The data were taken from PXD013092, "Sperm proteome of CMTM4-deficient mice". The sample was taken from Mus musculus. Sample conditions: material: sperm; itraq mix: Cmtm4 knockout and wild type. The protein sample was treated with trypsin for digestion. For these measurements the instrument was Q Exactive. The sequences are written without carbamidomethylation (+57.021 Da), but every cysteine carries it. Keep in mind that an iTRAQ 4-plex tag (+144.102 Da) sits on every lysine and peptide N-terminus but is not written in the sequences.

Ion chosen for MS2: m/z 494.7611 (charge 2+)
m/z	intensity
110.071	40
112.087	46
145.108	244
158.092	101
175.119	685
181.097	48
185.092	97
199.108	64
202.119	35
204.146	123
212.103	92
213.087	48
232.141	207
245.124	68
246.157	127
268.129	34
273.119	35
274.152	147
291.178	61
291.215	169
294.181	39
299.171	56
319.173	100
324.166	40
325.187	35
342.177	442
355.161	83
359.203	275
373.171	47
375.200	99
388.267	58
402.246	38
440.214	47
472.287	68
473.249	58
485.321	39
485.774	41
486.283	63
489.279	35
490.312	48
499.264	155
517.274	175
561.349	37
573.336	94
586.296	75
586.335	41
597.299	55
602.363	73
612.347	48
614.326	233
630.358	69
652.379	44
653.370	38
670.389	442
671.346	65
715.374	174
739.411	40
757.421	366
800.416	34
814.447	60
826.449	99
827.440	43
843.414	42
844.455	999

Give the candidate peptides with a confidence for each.
ETPNLDR (prob. 99%)

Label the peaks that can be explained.
m/z 175.12: y1
m/z 145.11: cleaved tag
m/z 614.33: y5
m/z 517.27: y4
m/z 715.37: y6
m/z 499.26: y4-H2O
m/z 274.15: b1
m/z 246.16: a1
m/z 158.09: y1-NH3
m/z 375.20: b2
m/z 586.30: b4
m/z 597.30: y5-NH3
m/z 440.21: internal PNLD
m/z 112.09: immonium R-NH3
m/z 273.12: y2-NH3
m/z 325.19: internal PNL

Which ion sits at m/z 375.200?
That peak, m/z 375.200, is b2: the first 2 residues (ET), charge 1+.

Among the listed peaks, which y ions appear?
y1, y4, y5 and y6.